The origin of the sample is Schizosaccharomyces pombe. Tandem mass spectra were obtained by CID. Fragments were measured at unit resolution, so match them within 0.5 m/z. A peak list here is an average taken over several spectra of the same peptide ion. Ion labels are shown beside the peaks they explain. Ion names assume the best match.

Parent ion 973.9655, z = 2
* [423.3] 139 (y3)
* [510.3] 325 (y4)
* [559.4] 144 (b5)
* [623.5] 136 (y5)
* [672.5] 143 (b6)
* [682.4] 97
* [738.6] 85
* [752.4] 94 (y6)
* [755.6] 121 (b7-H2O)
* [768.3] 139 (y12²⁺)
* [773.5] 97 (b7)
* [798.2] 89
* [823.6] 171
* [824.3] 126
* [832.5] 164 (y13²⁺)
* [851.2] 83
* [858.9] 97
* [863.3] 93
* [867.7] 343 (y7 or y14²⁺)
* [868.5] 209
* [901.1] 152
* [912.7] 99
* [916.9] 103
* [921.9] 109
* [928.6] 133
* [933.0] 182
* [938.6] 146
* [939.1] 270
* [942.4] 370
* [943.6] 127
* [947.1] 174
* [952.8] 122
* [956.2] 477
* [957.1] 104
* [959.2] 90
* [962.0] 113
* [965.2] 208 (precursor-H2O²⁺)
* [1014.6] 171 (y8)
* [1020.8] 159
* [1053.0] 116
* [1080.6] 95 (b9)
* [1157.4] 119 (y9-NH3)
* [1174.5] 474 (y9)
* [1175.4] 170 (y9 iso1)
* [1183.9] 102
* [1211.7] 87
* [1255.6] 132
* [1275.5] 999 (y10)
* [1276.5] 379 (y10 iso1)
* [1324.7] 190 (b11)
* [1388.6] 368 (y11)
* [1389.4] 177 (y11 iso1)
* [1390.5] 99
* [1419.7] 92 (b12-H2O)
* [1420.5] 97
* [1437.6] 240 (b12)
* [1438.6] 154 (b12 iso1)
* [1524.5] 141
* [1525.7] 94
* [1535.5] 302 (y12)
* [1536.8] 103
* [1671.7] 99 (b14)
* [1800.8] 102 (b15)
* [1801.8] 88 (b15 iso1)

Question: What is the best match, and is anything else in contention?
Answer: IVAQFLTC(cam)M(ox)DELSFEK, 0.99